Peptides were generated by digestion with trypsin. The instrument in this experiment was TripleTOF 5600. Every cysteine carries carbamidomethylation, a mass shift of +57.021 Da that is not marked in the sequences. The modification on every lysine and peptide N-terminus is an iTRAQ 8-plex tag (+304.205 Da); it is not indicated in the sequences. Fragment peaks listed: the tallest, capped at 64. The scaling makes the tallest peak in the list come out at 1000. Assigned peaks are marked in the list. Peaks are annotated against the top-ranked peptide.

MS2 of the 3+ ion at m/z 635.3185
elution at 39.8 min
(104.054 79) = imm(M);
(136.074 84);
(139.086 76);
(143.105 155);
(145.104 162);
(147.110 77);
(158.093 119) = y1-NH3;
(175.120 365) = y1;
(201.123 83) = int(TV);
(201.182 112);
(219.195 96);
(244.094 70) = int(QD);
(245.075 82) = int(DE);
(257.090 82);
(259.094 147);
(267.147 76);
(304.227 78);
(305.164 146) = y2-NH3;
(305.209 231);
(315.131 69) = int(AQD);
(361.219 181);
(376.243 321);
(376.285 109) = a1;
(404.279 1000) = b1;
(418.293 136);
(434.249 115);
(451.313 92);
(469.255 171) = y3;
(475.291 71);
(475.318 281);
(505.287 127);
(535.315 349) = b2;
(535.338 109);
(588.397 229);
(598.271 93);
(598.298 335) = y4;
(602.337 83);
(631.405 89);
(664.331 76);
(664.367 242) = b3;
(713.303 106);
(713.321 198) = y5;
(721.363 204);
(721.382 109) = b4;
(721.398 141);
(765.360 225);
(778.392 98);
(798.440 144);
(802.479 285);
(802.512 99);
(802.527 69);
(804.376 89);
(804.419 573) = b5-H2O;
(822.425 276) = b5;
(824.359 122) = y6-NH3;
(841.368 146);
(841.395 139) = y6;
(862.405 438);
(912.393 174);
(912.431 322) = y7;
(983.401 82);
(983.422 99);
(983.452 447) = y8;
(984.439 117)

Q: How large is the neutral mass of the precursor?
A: The expression (m/z − 1.00728) × 3 evaluates to 1902.934 Da.

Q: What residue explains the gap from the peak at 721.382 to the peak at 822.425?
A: The difference is 101.043, which corresponds to threonine (T), residue mass 101.048.

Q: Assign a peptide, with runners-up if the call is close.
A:
1. VMEGTVAAQDEFFR (prob. 99%)

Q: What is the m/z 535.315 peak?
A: You are looking at b2 at m/z 535.315, which corresponds to the first 2 residues (VM), charge 1+.

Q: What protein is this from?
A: Tyrosine-protein kinase (CSK, A0ABI8A1D8), residues 172 to 185.

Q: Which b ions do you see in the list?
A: b1, b2, b3, b4 and b5.